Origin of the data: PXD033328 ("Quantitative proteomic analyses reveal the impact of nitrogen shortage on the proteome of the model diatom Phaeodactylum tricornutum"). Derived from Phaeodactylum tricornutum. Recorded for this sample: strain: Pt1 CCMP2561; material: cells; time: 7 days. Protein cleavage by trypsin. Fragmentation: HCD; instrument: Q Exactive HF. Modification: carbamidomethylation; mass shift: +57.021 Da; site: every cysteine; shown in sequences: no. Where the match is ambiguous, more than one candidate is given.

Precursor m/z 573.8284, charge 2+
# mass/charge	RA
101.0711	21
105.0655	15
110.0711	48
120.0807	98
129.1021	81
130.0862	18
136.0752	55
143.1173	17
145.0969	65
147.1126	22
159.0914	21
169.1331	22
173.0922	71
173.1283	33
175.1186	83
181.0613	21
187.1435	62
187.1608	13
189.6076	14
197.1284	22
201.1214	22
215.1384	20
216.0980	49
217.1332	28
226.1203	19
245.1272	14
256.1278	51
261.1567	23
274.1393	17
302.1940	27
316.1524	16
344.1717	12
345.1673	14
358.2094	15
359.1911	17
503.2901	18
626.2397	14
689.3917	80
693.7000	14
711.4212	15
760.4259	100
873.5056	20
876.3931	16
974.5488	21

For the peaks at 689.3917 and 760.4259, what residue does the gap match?
The residue matching the gap of 71.0342 is alanine (A), residue mass 71.0371.

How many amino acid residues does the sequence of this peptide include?
Residues: 12.

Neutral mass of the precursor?
1145.642 Da; that is (m/z − 1.00728) times 2.

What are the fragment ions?
145.0969 -> a2, 173.0922 -> b2, 175.1186 -> y1, 256.1278 -> b3-H2O, 274.1393 -> b3, 503.2901 -> y5, 689.3917 -> y7, 760.4259 -> y8, 873.5056 -> y9, 974.5488 -> y10

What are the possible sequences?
{"TATLASVVASAR": 0.99}

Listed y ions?
y1, y5, y7, y8, y9 and y10.

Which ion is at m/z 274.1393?
m/z 274.1393 is assigned as b3, that is, the first 3 residues (TAT), charge 1+.

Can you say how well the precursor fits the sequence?
Computed m/z 573.8275, giving +1.6 ppm error.